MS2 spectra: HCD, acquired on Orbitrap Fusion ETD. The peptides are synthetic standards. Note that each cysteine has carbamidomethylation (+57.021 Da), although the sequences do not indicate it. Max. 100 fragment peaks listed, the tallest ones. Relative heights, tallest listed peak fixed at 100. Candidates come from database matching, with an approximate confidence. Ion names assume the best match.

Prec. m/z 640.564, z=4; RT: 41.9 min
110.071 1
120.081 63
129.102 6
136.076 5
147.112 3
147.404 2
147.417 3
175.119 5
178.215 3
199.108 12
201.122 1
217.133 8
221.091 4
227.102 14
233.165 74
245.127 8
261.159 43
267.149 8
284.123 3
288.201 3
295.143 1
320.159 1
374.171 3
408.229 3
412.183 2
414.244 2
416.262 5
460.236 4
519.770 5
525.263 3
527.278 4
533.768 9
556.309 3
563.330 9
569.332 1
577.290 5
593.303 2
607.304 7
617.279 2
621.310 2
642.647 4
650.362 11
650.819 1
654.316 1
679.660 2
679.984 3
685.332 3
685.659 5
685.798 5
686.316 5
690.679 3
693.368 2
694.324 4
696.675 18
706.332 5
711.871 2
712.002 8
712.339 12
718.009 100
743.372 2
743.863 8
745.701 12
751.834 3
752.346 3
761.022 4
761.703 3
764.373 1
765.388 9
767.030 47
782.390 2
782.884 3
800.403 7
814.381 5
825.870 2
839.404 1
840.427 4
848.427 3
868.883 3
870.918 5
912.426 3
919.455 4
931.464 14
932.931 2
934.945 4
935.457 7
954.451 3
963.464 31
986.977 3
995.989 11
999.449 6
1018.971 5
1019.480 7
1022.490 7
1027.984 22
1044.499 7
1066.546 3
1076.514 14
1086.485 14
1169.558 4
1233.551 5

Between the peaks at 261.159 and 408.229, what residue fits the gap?
Here the gap is 147.070, a match for phenylalanine (F) with its residue mass of 147.068.

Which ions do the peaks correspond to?
110.071 = imm H, 120.081 = imm F, 175.119 = y1+, 199.108 = PE-CO internal, 217.133 = FP-CO internal, 227.102 = PE internal, 233.165 = a2+, 245.127 = FP internal, 261.159 = b2+, 267.149 = FF-CO internal, 284.123 = PEG internal, 288.201 = y2+, 295.143 = FF internal, 374.171 = FPE internal, 408.229 = b3+, 412.183 = PEGGA internal, 416.262 = y3+, 525.263 = PEGGAL internal, 563.330 = y4+, 617.279 = y10++, 642.647 = y17+++, 650.362 = y5+, 685.659 = y18+++, 718.009 = y19+++, 765.388 = y6+, 767.030 = y20+++, 782.390 = y13-CH4SO++, 782.884 = y13-CH4SO++ M+1, 814.381 = y13++, 848.427 = y7-CH4SO+, 870.918 = y14++, 912.426 = y7+, 931.464 = y17-CH4SO++, 934.945 = y16++, 935.457 = y8-CH4SO+, 954.451 = y17-H2O++, 963.464 = y17++, 995.989 = y18-CH4SO++, 999.449 = y8+, 1018.971 = y18-H2O++, 1019.480 = y18-NH3++, 1022.490 = y9-CH4SO+, 1027.984 = y18++, 1044.499 = y19-CH4SO++, 1076.514 = y19++, 1086.485 = y9+, 1169.558 = y10-CH4SO+, 1233.551 = y10+

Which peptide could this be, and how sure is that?
LFFPEGGALKEHFSSM(+15.99)DSFQLR (confident, 99%)